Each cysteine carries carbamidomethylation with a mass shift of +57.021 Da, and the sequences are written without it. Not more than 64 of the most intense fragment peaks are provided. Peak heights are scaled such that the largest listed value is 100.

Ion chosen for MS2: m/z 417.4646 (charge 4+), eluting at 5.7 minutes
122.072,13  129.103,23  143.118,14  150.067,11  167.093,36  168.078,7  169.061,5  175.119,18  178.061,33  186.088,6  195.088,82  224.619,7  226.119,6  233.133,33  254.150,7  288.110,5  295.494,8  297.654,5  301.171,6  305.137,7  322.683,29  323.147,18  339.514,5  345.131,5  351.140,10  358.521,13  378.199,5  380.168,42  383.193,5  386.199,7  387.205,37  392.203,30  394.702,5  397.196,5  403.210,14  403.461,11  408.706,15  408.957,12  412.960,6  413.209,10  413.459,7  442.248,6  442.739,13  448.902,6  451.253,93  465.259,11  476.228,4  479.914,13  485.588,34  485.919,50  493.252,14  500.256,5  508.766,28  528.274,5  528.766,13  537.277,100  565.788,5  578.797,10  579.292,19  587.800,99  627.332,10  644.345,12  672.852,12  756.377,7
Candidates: {"GHQGITGDKEGQQRR": "secure"}
PTMs: none; Error: -0.1 ppm; Share of listed intensity explained: 72%; Cleavages seen: 11 of 14; Protein's organism: Mus musculus; Order not fixed by the main ion series: G11-R14
Fragment assignments:
167.093: a2
175.119: y1
186.088: QG internal
195.088: b2
297.654: b6²⁺
301.171: y7³⁺
305.137: b3-H2O
322.683: y5²⁺
323.147: b3
339.514: y8³⁺
358.521: y9³⁺
378.199: y6-H2O²⁺
380.168: b4
387.205: y6²⁺
392.203: y10³⁺
403.210: y14⁴⁺
403.461: y14⁴⁺ isotope
412.960: precursor-H2O⁴⁺
413.209: precursor-NH3⁴⁺
413.459: precursor-NH3⁴⁺ isotope
442.248: y3-NH3
442.739: y7-NH3²⁺
448.902: y12³⁺
451.253: y7²⁺
465.259: a5
476.228: b5-NH3
493.252: b5
500.256: y8-NH3²⁺
508.766: y8²⁺
528.274: y9-H2O²⁺
528.766: y9-NH3²⁺
537.277: y9²⁺
578.797: y10-H2O²⁺
579.292: y10-NH3²⁺
587.800: y10²⁺
627.332: y5-NH3
644.345: y11²⁺
672.852: y12²⁺
756.377: y6-NH3

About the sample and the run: Species: Mus musculus. Sample details: material: testis lysate; treatment: immunoprecipitation with anti-SMG7. Proteins were digested with trypsin. Instrument: LTQ Orbitrap Elite (fragmentation by HCD).